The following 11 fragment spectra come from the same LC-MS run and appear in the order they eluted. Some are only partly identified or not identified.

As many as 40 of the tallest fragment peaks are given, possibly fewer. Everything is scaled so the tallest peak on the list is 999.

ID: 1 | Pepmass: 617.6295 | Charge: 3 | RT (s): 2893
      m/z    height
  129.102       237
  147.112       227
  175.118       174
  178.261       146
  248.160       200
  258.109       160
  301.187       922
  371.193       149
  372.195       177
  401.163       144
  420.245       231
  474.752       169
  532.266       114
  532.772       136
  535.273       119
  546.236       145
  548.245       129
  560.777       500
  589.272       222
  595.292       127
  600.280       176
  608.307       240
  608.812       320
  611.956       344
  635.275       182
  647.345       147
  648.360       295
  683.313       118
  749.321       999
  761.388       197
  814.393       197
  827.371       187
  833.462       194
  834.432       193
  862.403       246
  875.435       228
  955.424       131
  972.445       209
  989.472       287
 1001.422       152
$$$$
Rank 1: RFDESNINNNNETKR, probability 0.99
Peak identities: 175.118 -> y1, 647.345 -> y5, 761.388 -> y6, 875.435 -> y7, 989.472 -> y8, 548.245 -> b4, 635.275 -> b5, 749.321 -> b6, 862.403 -> b7, 372.195 -> y6-H2O^2, 972.445 -> y8-NH3, 611.956 -> prec-NH3^3

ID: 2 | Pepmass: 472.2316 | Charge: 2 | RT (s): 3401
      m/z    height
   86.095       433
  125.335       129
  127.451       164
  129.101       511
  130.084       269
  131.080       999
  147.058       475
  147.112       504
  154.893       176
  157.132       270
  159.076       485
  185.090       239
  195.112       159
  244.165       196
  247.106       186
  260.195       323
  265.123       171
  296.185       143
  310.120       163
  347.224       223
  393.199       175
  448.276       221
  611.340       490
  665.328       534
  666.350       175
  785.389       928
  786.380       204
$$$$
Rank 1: SAC[+71.0371]YTSLK, probability 0.90
Peak identities: 147.112 -> y1, 260.195 -> y2, 347.224 -> y3, 448.276 -> y4, 611.340 -> y5, 785.389 -> y6, 393.199 -> y6^2, 159.076 -> b2, 129.101 -> y1-H2O, 130.084 -> y1-NH3, 131.080 -> a2, 86.095 -> imm L/I

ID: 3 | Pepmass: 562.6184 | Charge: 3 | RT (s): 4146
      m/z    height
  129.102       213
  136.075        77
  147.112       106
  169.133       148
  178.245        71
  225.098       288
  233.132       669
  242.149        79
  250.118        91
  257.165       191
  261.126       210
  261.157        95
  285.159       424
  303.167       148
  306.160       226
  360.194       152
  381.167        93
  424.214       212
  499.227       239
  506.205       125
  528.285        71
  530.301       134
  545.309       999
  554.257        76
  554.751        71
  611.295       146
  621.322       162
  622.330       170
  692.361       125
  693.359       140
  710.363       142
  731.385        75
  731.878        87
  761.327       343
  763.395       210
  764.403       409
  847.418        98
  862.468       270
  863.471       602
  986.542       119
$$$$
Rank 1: SHIQIAFKPNEDMR, probability 0.90
Peak identities: 306.160 -> y2, 761.327 -> y6, 381.167 -> y6^2, 731.385 -> y12^2, 225.098 -> b2

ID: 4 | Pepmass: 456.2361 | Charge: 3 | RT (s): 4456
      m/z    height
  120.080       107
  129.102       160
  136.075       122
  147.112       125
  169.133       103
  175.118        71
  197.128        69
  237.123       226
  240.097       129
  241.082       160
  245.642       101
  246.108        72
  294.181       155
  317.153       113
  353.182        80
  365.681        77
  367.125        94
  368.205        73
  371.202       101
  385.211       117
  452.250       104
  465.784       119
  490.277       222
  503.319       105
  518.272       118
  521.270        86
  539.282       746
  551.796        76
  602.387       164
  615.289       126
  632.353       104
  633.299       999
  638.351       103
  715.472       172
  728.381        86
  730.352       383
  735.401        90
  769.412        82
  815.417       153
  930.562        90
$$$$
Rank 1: TYYGIHC[+71.0371]LAVR, probability 0.90
Peak identities: 175.118 -> y1, 632.353 -> y5, 769.412 -> y6, 385.211 -> y6^2, 551.796 -> y9^2, 237.123 -> a2, 136.075 -> imm Y

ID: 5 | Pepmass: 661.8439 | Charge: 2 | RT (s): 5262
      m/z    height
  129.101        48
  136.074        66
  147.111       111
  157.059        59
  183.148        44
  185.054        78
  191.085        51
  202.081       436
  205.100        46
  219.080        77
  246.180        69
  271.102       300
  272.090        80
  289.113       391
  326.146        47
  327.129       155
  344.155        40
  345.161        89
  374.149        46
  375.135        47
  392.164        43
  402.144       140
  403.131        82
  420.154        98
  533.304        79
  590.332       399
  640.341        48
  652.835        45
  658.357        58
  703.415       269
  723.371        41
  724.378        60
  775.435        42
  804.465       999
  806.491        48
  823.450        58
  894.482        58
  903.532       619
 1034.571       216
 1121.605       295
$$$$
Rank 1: SNSMVTLGC[+71.0371]LVK, probability 0.90
Peak identities: 147.111 -> y1, 246.180 -> y2, 533.304 -> y4, 590.332 -> y5, 703.415 -> y6, 804.465 -> y7, 903.532 -> y8, 1034.571 -> y9, 1121.605 -> y10, 202.081 -> b2, 289.113 -> b3, 420.154 -> b4, 129.101 -> y1-H2O, 185.054 -> b2-NH3, 271.102 -> b3-H2O, 272.090 -> b3-NH3, 402.144 -> b4-H2O, 403.131 -> b4-NH3, 652.835 -> prec-H2O^2, 191.085 -> internal-SM-CO, 219.080 -> internal-SM, 345.161 -> internal-LGC[+71.0371]

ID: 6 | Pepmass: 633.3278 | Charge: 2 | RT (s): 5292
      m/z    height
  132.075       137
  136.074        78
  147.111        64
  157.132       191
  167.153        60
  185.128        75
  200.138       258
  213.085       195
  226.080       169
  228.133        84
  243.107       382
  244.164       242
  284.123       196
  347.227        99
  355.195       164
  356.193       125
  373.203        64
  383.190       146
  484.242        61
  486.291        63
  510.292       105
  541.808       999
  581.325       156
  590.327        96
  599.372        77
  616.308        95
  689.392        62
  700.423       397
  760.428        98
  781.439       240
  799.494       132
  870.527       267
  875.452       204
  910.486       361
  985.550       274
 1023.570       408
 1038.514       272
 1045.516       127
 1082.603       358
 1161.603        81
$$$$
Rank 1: NLYDAVSNITR, probability 0.99
Peak identities: 590.327 -> y5, 689.392 -> y6, 760.428 -> y7, 875.452 -> y8, 1038.514 -> y9, 228.133 -> b2, 200.138 -> a2, 136.074 -> imm Y

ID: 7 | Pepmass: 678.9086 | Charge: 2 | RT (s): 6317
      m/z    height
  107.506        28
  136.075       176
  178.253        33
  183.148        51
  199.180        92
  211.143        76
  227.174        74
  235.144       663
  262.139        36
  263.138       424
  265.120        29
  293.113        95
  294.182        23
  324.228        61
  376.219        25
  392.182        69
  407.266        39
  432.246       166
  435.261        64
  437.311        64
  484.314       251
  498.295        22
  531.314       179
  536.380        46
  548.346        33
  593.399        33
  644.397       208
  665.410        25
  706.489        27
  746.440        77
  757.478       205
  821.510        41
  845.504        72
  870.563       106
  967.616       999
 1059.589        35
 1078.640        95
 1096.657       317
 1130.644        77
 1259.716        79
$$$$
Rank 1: LLADVVGSILTQK, probability 0.90
Peak identities: 376.219 -> y3, 746.440 -> y7, 845.504 -> y8, 1059.589 -> y10, 1130.644 -> y11, 227.174 -> b2, 199.180 -> a2

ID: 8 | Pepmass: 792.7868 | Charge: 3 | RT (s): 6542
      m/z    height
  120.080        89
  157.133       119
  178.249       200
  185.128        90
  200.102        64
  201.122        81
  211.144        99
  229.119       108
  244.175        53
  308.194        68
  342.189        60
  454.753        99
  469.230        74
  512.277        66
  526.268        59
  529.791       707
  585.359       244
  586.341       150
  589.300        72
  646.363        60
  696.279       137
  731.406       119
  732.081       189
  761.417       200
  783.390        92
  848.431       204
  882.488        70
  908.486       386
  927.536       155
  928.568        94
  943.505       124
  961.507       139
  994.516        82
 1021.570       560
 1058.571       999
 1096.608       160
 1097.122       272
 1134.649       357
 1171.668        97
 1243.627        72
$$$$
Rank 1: AIPPLPQLDFLLPLEEIKSDK, probability 0.90
Peak identities: 848.431 -> y7, 961.507 -> y8, 1058.571 -> y9, 529.791 -> y9^2, 1171.668 -> y10, 586.341 -> y10^2, 1096.608 -> y19^2, 731.406 -> y19^3, 185.128 -> b2, 943.505 -> y8-H2O, 927.536 -> b9-H2O, 157.133 -> a2, 201.122 -> internal-LD-CO, 211.144 -> internal-IP, 229.119 -> internal-LD, 308.194 -> internal-IPP, 469.230 -> internal-PLEE, 120.080 -> imm F

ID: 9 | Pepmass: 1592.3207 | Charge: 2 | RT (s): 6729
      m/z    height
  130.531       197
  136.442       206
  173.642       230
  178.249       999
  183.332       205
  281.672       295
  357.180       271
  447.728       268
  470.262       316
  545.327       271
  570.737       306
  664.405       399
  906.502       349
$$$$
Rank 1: LNELLDLTESQTETYISDLVNQGIIYAK, probability 0.60; other, probability 0.40
Peak identities: 664.405 -> y6, 906.502 -> y8, 357.180 -> b3, 470.262 -> b4

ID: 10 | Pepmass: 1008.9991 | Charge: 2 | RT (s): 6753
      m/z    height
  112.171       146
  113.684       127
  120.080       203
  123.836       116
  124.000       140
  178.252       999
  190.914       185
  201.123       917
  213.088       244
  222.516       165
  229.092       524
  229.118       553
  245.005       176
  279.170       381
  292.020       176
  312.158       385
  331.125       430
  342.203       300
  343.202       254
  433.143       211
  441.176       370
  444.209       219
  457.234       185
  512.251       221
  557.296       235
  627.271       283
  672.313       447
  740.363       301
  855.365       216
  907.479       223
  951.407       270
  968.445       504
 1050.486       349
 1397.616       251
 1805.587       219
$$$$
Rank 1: NNPDVSGGNIVSQDLLDLF, probability 0.90
Peak identities: 279.170 -> y2, 229.092 -> b2, 441.176 -> b4, 627.271 -> b6, 855.365 -> b9, 968.445 -> b10, 1397.616 -> b14, 951.407 -> b10-NH3, 1050.486 -> b11-NH3, 331.125 -> internal-SQD, 342.203 -> internal-DLL, 444.209 -> internal-SQDL, 120.080 -> imm F

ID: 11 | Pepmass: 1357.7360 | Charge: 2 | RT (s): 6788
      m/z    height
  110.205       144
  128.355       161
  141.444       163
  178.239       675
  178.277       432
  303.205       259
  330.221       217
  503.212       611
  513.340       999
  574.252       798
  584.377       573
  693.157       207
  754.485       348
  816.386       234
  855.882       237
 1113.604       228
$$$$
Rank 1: (pyro)-QYDLAIELENKLDGIYVGIAPLVGK, probability 0.90
Peak identities: 303.205 -> y3, 513.340 -> y5, 584.377 -> y6, 754.485 -> y8, 503.212 -> b4, 574.252 -> b5, 816.386 -> b7

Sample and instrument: The sample: organism: Saccharomyces cerevisiae. The protein sample was treated with trypsin for digestion. Fragment ions were generated by HCD.